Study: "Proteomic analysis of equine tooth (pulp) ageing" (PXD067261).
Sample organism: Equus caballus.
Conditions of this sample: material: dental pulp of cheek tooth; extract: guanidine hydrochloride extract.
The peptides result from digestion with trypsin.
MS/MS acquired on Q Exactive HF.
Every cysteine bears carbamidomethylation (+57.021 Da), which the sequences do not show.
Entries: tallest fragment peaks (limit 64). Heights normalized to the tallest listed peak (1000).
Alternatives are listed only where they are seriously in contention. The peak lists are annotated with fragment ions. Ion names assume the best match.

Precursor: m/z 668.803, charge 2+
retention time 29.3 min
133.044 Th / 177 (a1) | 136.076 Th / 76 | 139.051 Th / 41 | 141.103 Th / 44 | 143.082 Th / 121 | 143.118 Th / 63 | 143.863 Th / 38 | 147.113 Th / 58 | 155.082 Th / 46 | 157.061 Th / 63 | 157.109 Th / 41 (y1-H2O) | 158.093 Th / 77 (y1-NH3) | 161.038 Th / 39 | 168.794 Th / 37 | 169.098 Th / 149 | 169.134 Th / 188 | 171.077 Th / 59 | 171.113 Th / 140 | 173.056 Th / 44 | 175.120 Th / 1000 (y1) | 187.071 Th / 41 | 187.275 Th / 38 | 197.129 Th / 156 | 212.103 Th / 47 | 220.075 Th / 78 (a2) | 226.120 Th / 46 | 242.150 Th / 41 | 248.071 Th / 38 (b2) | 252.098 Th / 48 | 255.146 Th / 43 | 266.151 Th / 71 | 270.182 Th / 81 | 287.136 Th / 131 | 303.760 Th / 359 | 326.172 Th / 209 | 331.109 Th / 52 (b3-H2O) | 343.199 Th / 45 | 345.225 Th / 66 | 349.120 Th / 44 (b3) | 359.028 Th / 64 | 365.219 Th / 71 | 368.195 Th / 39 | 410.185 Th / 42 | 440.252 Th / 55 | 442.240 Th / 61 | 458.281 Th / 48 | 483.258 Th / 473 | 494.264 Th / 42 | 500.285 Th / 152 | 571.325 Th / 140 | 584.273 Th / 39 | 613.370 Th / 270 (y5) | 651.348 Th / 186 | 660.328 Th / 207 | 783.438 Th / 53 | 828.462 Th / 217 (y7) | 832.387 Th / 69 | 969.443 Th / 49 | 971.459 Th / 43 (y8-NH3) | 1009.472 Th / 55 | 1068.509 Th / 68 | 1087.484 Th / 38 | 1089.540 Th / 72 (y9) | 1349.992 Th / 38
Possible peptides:
* CSTCSQPILDR (prob. 0.95)
Elemental formula: C52H89N17O20S2
Monoisotopic mass: 1335.5911 Da
Matched intensity: 31%
Cleavages seen: 5 of 10
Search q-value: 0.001
Protein: Thyroid hormone receptor interactor 6 (TRIP6, A0A9L0SGS8)
Precursor neutral mass: 1335.591 Da